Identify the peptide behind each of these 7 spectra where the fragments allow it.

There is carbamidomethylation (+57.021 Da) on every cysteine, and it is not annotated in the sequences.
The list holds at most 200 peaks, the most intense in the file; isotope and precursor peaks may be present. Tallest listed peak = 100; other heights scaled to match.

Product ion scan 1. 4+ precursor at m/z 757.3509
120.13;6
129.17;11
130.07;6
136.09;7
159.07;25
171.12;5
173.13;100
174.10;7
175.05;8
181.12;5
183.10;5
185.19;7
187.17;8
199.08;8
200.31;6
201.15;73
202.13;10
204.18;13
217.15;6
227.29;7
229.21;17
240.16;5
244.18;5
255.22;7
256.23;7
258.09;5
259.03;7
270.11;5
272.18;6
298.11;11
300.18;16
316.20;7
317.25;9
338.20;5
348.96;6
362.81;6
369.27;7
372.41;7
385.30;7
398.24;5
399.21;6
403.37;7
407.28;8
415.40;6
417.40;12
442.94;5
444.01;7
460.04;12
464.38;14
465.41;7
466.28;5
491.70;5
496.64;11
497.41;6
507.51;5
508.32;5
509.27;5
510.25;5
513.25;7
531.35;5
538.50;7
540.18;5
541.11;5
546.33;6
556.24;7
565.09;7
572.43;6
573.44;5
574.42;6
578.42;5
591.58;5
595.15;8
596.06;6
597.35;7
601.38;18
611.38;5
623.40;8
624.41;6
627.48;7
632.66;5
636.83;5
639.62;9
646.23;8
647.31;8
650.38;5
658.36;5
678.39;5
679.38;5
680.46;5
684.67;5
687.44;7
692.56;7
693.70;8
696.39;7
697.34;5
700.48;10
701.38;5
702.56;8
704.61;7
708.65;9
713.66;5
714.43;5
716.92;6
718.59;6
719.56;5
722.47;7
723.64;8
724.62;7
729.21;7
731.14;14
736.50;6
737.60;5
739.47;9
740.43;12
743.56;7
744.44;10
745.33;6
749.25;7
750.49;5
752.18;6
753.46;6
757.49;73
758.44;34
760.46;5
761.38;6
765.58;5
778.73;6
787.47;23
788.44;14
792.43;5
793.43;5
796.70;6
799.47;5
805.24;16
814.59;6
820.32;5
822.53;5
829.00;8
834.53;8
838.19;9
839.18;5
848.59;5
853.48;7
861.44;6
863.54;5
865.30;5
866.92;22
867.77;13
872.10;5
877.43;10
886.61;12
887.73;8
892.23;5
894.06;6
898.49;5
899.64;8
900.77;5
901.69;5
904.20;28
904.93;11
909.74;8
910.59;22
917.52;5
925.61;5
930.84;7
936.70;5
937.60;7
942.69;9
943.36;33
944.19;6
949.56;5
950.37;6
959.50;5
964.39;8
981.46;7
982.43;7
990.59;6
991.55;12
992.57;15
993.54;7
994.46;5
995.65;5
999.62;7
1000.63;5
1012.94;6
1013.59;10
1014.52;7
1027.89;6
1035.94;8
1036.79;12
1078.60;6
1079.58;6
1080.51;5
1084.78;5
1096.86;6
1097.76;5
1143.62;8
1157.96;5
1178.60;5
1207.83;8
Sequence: SLVESVSSS(+79.97)PNKESNEEEQVWHFLGK, uncertain; alternatively SLVES(+79.97)VSSSPNKESNEEEQVWHFLGK, outside chance; alternatively SLVESVSS(+79.97)SPNKESNEEEQVWHFLGK, outside chance; alternatively SLVESVS(+79.97)SSPNKESNEEEQVWHFLGK, outside chance
The fragments leave the site open.
Matched peaks (top candidate): y2+ = 204.18; y3+ = 317.25; y4+ = 464.38; y5+ = 601.38; y6+ = 787.47; y7+ = 886.61; y9+ = 1143.62; y17++ = 1035.94; b2+ = 201.15; b3+ = 300.18; b17++ = 942.69; y1-H2O+ = 129.17; a2+ = 173.13; immonium F = 120.13; immonium W = 159.07; y6+ M+1 = 788.44; y7+ M+1 = 887.73

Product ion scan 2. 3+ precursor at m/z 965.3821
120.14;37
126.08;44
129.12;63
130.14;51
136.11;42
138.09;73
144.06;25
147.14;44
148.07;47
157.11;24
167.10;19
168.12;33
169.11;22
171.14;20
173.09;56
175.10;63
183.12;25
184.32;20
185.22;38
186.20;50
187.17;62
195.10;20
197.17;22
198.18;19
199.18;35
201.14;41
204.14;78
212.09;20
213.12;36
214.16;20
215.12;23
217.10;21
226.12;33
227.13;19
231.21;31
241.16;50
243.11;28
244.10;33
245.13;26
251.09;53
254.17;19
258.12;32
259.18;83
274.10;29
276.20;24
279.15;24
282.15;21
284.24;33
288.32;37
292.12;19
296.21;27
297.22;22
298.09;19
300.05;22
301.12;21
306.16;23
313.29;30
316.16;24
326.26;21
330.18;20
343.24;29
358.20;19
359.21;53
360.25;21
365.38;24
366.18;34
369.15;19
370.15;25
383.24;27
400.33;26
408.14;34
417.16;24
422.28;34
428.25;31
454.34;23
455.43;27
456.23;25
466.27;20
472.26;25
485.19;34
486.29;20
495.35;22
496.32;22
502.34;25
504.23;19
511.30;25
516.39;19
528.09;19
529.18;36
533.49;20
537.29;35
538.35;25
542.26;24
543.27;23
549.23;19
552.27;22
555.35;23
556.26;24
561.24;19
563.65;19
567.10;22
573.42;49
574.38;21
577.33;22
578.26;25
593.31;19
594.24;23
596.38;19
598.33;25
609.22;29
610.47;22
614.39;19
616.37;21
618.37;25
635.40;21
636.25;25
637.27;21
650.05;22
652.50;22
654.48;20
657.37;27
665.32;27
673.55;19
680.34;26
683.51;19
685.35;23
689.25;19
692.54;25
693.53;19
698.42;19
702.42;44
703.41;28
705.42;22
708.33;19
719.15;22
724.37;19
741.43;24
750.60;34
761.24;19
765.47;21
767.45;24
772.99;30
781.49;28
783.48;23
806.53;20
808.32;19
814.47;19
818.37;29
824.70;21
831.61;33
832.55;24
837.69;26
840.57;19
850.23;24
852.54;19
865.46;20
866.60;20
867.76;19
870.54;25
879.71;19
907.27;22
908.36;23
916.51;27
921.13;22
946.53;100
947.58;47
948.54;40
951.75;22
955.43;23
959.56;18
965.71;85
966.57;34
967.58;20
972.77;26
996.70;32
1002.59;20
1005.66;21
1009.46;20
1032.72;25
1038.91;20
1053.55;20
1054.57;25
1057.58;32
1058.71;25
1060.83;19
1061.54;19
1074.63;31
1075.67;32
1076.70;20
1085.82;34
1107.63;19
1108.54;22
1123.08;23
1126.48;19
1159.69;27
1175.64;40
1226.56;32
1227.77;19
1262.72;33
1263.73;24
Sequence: SS(+79.97)SNES(+79.97)FSSNQSTESTQDEETLALR, outside chance; alternatively SS(+79.97)SNESFS(+79.97)SNQSTESTQDEETLALR, outside chance; alternatively SS(+79.97)SNESFSS(+79.97)NQSTESTQDEETLALR, outside chance; alternatively SS(+79.97)SNESFSSNQS(+79.97)TESTQDEETLALR, outside chance
The fragments leave the site open.
Matched peaks (top candidate): y1+ = 175.10; y2+ = 288.32; y3+ = 359.21; y4+ = 472.26; y5+ = 573.42; y6+ = 702.42; y7+ = 831.61; y8+ = 946.53; y9+ = 1074.63; y10+ = 1175.64; y11+ = 1262.72; y4-H2O+ = 454.34; y5-H2O+ = 555.35; y7-NH3+ = 814.47; b3-H3PO4+ = 244.10; b4-H3PO4+ = 358.20; b2-H3PO4+ or y1-H2O+ = 157.11; immonium F = 120.14; y5+ M+1 = 574.38; y8+ M+1 = 947.58; y11+ M+1 = 1263.73

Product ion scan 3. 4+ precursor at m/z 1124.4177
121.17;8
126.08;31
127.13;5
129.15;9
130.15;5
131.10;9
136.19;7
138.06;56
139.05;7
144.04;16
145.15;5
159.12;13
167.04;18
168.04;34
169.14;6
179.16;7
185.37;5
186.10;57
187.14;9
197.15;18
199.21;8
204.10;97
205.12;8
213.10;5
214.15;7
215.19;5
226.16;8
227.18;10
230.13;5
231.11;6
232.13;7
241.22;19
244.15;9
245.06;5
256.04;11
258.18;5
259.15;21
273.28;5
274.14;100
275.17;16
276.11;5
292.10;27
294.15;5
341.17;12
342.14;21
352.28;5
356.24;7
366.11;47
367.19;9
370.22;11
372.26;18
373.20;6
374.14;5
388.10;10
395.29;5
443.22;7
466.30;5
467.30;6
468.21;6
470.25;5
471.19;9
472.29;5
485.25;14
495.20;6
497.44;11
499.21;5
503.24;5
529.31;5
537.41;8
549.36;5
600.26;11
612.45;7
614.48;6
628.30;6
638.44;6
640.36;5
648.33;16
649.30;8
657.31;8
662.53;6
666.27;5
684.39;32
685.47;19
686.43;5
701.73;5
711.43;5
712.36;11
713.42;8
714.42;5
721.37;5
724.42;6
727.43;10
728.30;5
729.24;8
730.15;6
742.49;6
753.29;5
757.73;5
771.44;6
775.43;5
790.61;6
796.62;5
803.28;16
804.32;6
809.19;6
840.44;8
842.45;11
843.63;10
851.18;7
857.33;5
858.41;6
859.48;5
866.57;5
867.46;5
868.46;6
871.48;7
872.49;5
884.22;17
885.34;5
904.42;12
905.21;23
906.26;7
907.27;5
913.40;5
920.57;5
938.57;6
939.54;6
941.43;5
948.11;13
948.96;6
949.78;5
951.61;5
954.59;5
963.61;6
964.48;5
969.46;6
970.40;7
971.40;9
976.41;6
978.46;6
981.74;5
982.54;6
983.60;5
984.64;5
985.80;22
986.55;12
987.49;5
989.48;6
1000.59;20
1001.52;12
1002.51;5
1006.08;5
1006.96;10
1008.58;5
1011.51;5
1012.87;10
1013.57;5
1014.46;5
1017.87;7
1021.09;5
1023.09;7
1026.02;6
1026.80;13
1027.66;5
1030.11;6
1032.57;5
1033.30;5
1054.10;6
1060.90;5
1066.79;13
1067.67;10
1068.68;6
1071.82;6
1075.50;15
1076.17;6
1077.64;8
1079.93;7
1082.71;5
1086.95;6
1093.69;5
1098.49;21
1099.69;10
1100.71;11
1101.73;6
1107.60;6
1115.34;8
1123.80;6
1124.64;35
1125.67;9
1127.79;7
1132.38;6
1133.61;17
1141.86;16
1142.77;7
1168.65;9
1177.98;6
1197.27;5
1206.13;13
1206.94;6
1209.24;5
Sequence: no reliable match

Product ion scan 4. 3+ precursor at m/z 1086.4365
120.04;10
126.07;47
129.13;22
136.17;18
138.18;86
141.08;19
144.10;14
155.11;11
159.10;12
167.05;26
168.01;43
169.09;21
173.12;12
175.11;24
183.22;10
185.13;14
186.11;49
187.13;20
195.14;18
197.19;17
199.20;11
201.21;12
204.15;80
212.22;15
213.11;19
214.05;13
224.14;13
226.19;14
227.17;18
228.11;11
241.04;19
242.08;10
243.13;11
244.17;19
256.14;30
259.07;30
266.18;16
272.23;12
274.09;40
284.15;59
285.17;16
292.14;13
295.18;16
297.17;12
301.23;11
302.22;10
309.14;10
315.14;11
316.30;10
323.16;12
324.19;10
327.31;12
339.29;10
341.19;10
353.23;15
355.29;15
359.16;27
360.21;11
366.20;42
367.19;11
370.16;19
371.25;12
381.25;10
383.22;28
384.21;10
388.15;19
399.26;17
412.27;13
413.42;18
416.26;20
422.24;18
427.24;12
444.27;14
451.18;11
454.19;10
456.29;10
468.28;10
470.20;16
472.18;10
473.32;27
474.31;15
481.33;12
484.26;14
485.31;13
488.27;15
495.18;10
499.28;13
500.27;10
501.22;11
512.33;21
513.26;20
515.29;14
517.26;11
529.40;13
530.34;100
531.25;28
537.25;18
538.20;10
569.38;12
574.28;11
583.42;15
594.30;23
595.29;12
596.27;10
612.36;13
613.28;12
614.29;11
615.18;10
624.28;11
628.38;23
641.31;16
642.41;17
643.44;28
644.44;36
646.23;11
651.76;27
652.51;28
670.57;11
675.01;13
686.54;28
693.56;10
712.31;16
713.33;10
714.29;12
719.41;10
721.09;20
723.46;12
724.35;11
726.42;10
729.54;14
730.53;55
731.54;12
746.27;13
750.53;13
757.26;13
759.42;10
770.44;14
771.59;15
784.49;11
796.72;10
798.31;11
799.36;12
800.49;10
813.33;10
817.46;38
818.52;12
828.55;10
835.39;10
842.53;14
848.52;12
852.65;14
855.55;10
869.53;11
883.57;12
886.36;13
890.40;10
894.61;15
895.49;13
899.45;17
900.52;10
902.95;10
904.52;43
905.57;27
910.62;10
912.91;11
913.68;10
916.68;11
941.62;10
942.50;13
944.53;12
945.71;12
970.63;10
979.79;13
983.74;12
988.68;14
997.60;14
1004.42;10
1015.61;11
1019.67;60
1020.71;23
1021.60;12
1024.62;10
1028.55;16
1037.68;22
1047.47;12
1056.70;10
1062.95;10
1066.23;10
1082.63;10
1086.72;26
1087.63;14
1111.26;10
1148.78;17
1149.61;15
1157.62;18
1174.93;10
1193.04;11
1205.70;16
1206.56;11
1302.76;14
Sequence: GTAPWVEEEEEEEEGSS(+79.97)PGEDSSSLGGGPSR, favoured; alternatively GTAPWVEEEEEEEEGS(+79.97)SPGEDSSSLGGGPSR, outside chance
The fragments leave the site open.
Matched peaks (top candidate): y1+ = 175.11; y4+ = 416.26; y5+ = 473.32; y6+ = 530.34; y7+ = 643.44; y8+ = 730.53; y9+ = 817.46; y10+ = 904.52; y11+ = 1019.67; y13+ = 1205.70; b4+ = 327.31; b6+ = 612.36; b3-H2O+ = 212.22; b7-H2O+ = 723.46; y6+ M+1 = 531.25; y8+ M+1 = 731.54; y9+ M+1 = 818.52; y10+ M+1 = 905.57; y11+ M+1 = 1020.71; y13+ M+1 = 1206.56

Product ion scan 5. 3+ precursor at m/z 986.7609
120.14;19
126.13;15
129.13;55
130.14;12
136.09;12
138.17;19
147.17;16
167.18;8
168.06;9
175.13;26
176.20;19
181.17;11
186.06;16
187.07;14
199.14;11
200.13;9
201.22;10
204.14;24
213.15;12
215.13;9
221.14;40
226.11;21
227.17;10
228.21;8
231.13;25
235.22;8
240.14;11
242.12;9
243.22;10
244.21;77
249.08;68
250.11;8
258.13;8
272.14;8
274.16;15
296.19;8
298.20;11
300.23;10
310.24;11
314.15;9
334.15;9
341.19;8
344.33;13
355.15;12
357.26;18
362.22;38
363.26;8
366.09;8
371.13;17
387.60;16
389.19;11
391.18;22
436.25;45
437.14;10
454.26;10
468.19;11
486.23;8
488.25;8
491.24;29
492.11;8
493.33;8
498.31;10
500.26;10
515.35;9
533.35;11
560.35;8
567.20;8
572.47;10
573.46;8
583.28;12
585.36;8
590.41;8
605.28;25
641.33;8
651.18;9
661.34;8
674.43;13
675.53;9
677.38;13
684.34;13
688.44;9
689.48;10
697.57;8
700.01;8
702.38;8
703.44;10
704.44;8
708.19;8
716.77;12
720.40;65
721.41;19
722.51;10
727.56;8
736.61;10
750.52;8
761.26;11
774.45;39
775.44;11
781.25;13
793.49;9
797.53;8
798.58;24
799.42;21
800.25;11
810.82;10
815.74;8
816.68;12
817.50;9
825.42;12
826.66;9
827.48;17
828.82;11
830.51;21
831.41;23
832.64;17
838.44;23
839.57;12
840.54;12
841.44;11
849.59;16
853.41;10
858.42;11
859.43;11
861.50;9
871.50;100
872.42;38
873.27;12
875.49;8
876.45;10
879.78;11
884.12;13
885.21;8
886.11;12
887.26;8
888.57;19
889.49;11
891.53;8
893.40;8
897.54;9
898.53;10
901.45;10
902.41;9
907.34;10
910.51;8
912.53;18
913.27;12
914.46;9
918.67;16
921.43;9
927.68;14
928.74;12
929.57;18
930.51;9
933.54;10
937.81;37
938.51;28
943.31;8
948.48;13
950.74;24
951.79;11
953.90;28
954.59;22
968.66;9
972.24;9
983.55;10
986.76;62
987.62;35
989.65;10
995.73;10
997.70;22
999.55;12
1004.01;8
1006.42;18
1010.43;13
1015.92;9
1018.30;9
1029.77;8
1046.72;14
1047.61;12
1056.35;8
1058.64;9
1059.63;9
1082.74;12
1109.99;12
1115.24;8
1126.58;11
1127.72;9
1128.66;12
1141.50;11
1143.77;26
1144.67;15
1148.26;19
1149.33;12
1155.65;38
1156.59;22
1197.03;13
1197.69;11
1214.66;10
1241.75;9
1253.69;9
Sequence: FTIDSDAVSASSPEKES(+79.97)QQPPGGGDTDR, probable; alternatively FTIDSDAVSASS(+79.97)PEKESQQPPGGGDTDR, outside chance
The fragments leave the site open.
Modified residues: phosphorylation on S17; Elemental formula: C118H185N34O53P; Calculated monoisotopic mass: 2957.2564 Da; Mass error: +1.5 ppm; Residues the ladder does not order: S5-Q18, G22-D25, T26-D27
Matched peaks (top candidate): y1+ = 175.13; y3+ = 391.18; y7+ = 677.38; y8+ = 774.45; y9+ = 871.50; y9++ = 436.25; y10+ = 999.55; y24++ = 1241.75; y27+++ = 937.81; b2+ = 249.08; b3+ = 362.22; b6-H2O+ = 661.34; a2+ = 221.14; b3+ M+1 = 363.26; y8+ M+1 = 775.44; y9+ M+1 = 872.42

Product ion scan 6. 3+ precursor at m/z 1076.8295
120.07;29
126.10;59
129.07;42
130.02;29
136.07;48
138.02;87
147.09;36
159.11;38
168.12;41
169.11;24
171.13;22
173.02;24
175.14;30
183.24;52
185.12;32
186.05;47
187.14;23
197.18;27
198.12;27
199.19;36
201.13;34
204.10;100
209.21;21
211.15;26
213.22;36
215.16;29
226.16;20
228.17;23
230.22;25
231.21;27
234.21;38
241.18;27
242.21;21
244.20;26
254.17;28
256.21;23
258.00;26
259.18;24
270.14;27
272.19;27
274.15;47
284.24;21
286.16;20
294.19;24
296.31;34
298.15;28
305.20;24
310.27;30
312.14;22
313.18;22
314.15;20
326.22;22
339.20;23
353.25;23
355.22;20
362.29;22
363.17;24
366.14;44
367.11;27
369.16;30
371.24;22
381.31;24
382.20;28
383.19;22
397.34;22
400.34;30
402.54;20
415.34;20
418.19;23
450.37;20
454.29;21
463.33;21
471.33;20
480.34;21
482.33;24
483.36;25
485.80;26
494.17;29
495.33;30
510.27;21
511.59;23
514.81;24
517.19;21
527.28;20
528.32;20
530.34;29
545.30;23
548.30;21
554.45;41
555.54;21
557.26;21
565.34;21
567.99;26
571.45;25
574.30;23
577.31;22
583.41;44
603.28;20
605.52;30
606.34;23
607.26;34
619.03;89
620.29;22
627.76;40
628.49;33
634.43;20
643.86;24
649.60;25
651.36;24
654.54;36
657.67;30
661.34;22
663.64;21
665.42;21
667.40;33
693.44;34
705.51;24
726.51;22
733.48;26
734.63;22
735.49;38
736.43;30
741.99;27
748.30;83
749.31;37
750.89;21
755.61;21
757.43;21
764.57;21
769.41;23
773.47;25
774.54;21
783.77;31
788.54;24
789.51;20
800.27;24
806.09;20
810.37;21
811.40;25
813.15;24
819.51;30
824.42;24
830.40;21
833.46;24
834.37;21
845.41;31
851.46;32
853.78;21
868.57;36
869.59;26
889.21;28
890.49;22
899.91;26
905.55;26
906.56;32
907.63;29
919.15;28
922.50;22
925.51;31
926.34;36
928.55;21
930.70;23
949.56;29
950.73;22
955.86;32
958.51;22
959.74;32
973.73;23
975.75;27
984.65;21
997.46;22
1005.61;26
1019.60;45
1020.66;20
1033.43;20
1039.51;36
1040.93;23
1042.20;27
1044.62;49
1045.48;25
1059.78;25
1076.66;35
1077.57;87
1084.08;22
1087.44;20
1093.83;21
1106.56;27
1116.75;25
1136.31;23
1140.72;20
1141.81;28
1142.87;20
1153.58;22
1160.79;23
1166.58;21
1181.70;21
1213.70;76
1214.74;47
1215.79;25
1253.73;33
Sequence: RPEFFTFGGNTAVLTPLS(+79.97)PSASENCSAYK, uncertain; alternatively RPEFFTFGGNTAVLT(+79.97)PLSPSASENCSAYK, outside chance; alternatively RPEFFTFGGNT(+79.97)AVLTPLSPSASENCSAYK, outside chance; alternatively RPEFFT(+79.97)FGGNTAVLTPLSPSASENCSAYK, outside chance
The fragments leave the site open.
Matched peaks (top candidate): y1+ = 147.09; y2+ = 310.27; y3+ = 381.31; y8+ = 958.51; y11+ = 1213.70; b2+ = 254.17; b4+ = 530.34; b7+ = 925.51; b9+ = 1039.51; b10+ = 1153.58; b11++ = 627.76; b14++ = 769.41; b16++ = 868.57; b18-H3PO4++ = 959.74; a3+ = 355.22; a1+ or y1-H2O+ = 129.07; parent-H3PO4+++ = 1044.62; immonium F = 120.07; immonium Y = 136.07; y11+ M+1 = 1214.74

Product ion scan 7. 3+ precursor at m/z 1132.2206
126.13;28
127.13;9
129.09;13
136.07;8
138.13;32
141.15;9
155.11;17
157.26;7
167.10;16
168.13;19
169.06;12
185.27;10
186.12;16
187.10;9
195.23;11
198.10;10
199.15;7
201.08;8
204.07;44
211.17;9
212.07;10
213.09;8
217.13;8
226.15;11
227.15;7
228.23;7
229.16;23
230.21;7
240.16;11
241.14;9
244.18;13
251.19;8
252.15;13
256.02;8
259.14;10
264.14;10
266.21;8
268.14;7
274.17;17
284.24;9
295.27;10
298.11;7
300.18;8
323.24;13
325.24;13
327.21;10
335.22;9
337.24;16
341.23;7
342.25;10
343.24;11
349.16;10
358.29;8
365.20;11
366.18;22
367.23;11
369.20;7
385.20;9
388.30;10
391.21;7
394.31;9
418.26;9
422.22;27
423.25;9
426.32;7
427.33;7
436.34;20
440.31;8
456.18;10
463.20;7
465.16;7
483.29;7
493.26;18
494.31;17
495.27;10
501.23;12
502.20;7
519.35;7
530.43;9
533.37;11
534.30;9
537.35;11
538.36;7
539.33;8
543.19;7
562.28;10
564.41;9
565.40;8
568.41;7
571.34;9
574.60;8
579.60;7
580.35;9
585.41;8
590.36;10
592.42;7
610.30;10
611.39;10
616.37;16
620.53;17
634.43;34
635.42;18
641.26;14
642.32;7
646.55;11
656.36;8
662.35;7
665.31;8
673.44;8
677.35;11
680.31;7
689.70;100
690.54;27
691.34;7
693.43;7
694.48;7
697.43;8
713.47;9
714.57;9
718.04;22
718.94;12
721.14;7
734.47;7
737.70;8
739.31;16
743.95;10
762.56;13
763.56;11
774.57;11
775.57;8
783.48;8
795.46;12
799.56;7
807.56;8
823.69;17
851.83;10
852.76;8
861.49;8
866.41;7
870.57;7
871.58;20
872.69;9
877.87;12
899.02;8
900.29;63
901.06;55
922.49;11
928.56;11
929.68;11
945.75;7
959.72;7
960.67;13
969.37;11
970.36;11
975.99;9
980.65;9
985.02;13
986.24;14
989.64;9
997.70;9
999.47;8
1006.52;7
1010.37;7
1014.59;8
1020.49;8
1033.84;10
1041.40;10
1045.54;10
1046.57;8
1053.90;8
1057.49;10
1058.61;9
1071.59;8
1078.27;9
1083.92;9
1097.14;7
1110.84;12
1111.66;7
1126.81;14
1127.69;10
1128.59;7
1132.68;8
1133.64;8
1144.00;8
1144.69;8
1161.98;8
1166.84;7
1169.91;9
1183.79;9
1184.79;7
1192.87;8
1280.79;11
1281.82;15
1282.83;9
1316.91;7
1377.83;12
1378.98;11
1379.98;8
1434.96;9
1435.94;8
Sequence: VVS(+79.97)PPATPDNPADSPAPGPLGPPGPTGPPGPPGPPR, favoured; alternatively VVSPPAT(+79.97)PDNPADSPAPGPLGPPGPTGPPGPPGPPR, outside chance; alternatively VVSPPATPDNPADS(+79.97)PAPGPLGPPGPTGPPGPPGPPR, outside chance
The fragments leave the site open.
Matched peaks (top candidate): y3+ = 369.20; y4+ = 426.32; y6+ = 620.53; y7+ = 677.35; y8+ = 774.57; y9+ = 871.58; y10+ = 928.56; y14+ = 1280.79; y15+ = 1377.83; y15++ = 689.70; y16+ = 1434.96; y19++ = 851.83; y20++ = 900.29; b3+ = 366.18; b4+ = 463.20; b3-H3PO4+ = 268.14; b4-H3PO4+ = 365.20; b6-H3PO4+ = 533.37; b7-H3PO4+ = 634.43; b21-H3PO4++ or b10-H3PO4+ = 960.67; y13+ or b25++ = 1183.79; b7-H3PO4+ M+1 = 635.42; y9+ M+1 = 872.69; y15+ M+1 = 1378.98; y16+ M+1 = 1435.94

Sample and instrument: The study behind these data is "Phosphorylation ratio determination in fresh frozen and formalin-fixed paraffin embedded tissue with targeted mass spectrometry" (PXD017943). The sample was obtained from Homo sapiens. The instrument in this experiment was Orbitrap Fusion Lumos. Expect fragment mass errors of up to 0.5 m/z.